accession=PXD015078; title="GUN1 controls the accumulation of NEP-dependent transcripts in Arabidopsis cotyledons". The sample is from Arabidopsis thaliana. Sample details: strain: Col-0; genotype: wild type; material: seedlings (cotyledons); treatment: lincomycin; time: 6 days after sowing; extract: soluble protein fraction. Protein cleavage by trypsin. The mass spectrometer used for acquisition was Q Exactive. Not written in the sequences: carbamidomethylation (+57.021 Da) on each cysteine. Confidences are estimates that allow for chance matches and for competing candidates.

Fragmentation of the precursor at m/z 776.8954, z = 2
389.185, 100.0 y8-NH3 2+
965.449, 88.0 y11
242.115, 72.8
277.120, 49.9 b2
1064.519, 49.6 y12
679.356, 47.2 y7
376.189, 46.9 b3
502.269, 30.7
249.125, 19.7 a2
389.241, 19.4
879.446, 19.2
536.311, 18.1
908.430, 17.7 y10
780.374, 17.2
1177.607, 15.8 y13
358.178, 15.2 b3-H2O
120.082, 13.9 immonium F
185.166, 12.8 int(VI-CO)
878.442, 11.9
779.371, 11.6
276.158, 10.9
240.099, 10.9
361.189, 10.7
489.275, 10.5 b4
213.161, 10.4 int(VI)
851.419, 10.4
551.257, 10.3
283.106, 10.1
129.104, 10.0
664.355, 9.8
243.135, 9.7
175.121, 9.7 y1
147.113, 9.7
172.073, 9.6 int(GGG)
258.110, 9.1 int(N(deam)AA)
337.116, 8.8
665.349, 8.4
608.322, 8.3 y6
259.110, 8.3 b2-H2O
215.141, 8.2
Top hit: EFVIVGGGN(deam)AAGYAAR (98%)
Modifications: deamidation on N9 | Chemical formula: C69H105N19O22 | Theoretical neutral mass: 1551.7682 Da | Mass error: +5.2 ppm | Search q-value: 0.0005